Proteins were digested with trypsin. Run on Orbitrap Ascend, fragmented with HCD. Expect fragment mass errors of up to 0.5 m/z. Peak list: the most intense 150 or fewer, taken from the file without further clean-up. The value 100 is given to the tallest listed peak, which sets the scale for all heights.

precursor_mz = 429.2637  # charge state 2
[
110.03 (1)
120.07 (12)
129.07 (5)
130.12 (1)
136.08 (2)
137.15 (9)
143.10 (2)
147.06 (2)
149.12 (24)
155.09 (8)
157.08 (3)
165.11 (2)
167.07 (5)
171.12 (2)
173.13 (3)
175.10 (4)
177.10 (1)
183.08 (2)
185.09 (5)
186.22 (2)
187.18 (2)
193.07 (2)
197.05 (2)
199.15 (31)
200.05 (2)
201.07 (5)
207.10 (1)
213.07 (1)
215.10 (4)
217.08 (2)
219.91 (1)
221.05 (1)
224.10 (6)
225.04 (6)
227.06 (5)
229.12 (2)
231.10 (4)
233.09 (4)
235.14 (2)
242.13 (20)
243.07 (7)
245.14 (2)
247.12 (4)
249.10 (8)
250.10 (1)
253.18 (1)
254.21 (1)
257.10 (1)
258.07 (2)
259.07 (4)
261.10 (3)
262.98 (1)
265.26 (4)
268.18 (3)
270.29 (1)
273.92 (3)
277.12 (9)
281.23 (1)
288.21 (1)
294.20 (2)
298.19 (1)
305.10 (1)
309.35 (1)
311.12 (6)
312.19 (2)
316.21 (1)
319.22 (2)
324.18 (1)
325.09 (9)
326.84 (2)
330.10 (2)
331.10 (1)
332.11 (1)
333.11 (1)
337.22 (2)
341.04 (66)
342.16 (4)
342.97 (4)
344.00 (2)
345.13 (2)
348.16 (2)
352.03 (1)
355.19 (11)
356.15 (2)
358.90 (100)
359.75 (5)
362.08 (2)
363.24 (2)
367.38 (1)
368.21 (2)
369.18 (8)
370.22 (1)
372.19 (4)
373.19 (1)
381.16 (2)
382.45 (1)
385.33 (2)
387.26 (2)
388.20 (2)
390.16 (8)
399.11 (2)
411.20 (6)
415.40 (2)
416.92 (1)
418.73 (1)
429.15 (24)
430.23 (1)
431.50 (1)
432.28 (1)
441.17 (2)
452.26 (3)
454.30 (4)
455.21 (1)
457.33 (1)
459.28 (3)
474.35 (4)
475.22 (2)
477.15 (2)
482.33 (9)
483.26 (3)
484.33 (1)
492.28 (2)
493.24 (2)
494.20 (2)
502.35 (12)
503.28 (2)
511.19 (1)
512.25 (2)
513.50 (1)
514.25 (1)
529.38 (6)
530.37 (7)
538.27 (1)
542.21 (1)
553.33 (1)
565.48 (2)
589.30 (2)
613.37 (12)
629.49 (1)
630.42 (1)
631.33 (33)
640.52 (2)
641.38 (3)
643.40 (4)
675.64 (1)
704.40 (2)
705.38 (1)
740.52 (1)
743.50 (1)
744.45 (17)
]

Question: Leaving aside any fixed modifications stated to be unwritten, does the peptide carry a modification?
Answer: Yes. Modification list: a heavy SILAC label on K7.

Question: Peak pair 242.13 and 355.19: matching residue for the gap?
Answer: The spacing comes out at 113.06. That corresponds to leucine or isoleucine (L/I), residue mass 113.08.

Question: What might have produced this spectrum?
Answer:
1. LIEFLSK[Label:13C(6)15N(2)] | almost certain

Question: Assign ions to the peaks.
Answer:
y5	631.33
a2	199.15
y2	242.13
y6	744.45
y4	502.35
imm F	120.07
y5-H2O	613.37
y3	355.19
y1-H2O	137.15
y1	155.09
y2-H2O	224.10
b2	227.06